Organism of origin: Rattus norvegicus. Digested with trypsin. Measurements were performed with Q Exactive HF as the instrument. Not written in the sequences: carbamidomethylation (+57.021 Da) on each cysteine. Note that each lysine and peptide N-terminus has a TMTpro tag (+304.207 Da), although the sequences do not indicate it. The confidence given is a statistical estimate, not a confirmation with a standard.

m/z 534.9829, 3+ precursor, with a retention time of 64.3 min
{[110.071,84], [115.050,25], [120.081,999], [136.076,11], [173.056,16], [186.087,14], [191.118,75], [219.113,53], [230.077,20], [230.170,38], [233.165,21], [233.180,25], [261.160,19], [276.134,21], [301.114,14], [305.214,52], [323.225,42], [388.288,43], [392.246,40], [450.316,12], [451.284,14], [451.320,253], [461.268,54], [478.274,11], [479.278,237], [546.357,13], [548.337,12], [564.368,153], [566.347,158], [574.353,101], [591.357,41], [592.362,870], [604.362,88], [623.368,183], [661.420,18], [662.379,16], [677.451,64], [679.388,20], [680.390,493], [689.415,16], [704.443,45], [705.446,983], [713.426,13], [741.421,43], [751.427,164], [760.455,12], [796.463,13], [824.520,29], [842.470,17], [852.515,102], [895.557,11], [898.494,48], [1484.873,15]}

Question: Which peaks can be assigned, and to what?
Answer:
| m/z | ion |
|---|---|
| 451.320 | y1 |
| 566.347 | y2 |
| 623.368 | y3 |
| 680.390 | y4 |
| 751.427 | y5 |
| 898.494 | y6 |
| 392.246 | b1 |
| 479.278 | b2 |
| 592.362 | b3 |
| 705.446 | b4 |
| 852.515 | b5 |
| 548.337 | y2-H2O |
| 662.379 | y4-H2O |
| 461.268 | b2-H2O |
| 574.353 | b3-H2O |
| 451.284 | a2 |
| 564.368 | a3 |
| 677.451 | a4 |
| 824.520 | a5 |
| 115.050 | internal-GG |
| 173.056 | internal-GD |
| 186.087 | internal-AGG |
| 191.118 | internal-FA-CO |
| 219.113 | internal-FA |
| 230.077 | internal-GGD |
| 233.165 | internal-IF-CO |
| 261.160 | internal-IF |
| 276.134 | internal-FAG |
| 301.114 | internal-AGGD |
| 120.081 | F immonium |
| 305.214 | whole tag |

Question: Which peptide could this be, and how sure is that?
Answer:
  SSIIFAGGDK, 99%